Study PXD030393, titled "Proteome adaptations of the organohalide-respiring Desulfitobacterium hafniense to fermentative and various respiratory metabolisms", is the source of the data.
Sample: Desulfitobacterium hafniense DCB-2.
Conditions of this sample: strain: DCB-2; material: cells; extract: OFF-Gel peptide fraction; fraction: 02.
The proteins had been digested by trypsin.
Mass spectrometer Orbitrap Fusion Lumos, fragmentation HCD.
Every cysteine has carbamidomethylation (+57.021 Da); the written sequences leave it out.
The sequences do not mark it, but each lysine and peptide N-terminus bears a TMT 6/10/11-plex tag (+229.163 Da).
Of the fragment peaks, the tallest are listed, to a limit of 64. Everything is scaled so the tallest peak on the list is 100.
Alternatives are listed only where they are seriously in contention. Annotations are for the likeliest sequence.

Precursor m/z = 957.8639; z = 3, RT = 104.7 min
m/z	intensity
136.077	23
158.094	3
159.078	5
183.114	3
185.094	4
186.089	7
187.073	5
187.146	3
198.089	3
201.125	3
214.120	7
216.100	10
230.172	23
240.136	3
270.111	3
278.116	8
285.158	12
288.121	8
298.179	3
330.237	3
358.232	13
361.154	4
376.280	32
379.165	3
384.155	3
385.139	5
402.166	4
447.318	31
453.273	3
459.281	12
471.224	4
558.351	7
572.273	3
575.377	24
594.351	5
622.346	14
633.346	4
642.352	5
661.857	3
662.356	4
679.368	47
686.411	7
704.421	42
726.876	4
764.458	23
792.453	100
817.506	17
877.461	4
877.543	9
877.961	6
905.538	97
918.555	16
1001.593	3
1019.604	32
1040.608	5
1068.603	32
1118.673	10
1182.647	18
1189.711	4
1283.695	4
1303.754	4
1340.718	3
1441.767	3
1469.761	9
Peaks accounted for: Imm-Y = 136.077; int NA-CO = 158.094; int TG = 159.078; int VT-H2O = 183.114; int NA = 186.089; int GE = 187.073; int NT-H2O = 198.089; int VT = 201.125; int VN = 214.120; int NT = 216.100; tag ion = 230.172; int TGE-H2O = 270.111; int YN = 278.116; int VNA = 285.158; int TGE = 288.121; a1 = 330.237; b1 = 358.232; int YNT-H2O = 361.154; y1 = 376.280; int YNT = 379.165; int NTGE = 402.166; y2 = 447.318; b2 = 459.281; y3-NH3 = 558.351; y3 = 575.377; a3 = 594.351; b3 = 622.346; b4 = 679.368; y4-H2O = 686.411; y4 = 704.421; a5 = 764.458; b5 = 792.453; y5 = 817.506; a6 = 877.543; b6 = 905.538; y6 = 918.555; y7-H2O = 1001.593; y7 = 1019.604; a7 = 1040.608; b7 = 1068.603; y8 = 1118.673; b8 = 1182.647; y9 = 1189.711; b9 = 1283.695; y10 = 1303.754; b10 = 1340.718; a11 = 1441.767; b11 = 1469.761
Best match: QTYGLIYNTGEVNAVTTIEQAK
Probability correct: 0.99
Mass error: +9.3 ppm
Cleavages seen: 21 of 21
Taxon: Desulfitobacterium hafniense
Measured neutral mass: 2870.570 Da
Stretches of unproven order: none